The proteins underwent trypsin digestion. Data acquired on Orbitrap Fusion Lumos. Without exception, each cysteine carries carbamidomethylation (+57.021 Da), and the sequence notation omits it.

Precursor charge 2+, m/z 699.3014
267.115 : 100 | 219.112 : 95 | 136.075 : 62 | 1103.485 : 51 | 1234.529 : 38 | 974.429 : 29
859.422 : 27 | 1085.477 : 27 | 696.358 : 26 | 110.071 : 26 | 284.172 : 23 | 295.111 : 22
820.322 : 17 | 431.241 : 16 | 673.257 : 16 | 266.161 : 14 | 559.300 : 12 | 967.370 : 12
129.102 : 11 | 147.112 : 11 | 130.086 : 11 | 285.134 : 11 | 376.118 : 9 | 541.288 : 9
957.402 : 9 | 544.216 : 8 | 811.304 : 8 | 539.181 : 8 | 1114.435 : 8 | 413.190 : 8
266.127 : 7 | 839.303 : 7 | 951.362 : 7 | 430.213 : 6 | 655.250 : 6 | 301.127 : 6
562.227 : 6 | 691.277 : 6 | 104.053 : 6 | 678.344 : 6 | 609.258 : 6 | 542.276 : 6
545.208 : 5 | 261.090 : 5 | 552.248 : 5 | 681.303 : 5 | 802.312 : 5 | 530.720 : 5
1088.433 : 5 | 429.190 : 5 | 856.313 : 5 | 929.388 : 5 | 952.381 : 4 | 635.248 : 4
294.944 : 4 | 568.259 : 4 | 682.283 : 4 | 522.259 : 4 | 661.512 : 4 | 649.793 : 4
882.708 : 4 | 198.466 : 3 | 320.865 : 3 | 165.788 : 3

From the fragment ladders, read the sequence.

A neutral mass of 1396.588 Da follows from the precursor at m/z 699.3014 with charge 2+.

Series: y; read from: C-terminus; start: water plus a proton (19.018):
y1 147.112: +128.094 = K
y2 284.172: +137.060 = H
y3 431.241: +147.069 = F
y4 559.300: +128.059 = Q
y5 696.358: +137.058 = H
y6 859.422: +163.064 = Y
y8 1103.485: +244.063 = a gap that may be D + E (this step gives no order)
y9 1234.529: +131.044 = M
MH+ minus the last y ion: 163.07 = Y

From a start of one proton (1.007), the b ions read from the N-terminal end:
b2 295.111: +294.104 = a gap that may be F + M(+15.99), or M + Y (this step gives no order)
b4 539.181: +244.070 = a gap that may be D + E, or M(+15.99) + P (this step gives no order)
b6 839.303: +300.122 = a gap that may be H + Y, or N + W (this step gives no order)
b7 967.370: +128.067 = Q
b8 1114.435: +147.065 = F
Last b ion to whole peptide (MH+, less water): 265.15 = a gap that may be H + K (this step gives no order)

Partial sequence: YM(244.070 Da)YHQFHK.

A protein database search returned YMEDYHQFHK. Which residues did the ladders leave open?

244.070 Da is ED, whose residues add up to 244.070.
The whole peptide comes to 1396.587 Da, against 1396.588 measured.

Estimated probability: 99%
Fragment assignments:
a2: 267.12
imm(Y): 136.08
y8: 1103.49
y9: 1234.53
y6: 859.42
y8-H2O: 1085.48
y5: 696.36
imm(H): 110.07
y2: 284.17
b2: 295.11
y3: 431.24
y2-H2O: 266.16
y4: 559.30
b7: 967.37
y1-H2O: 129.10
y1: 147.11
y1-NH3: 130.09
FH internal: 285.13
MED internal: 376.12
y4-H2O: 541.29
DYHQ internal: 544.22
a6: 811.30
b4: 539.18
b8: 1114.44
HQF internal: 413.19
HQ internal: 266.13
b6: 839.30
y6 2+: 430.21
YH internal: 301.13
imm(M): 104.05
y9-NH3 2+: 609.26
y4-NH3: 542.28
ME internal: 261.09
y8 2+: 552.25
YHQ internal: 429.19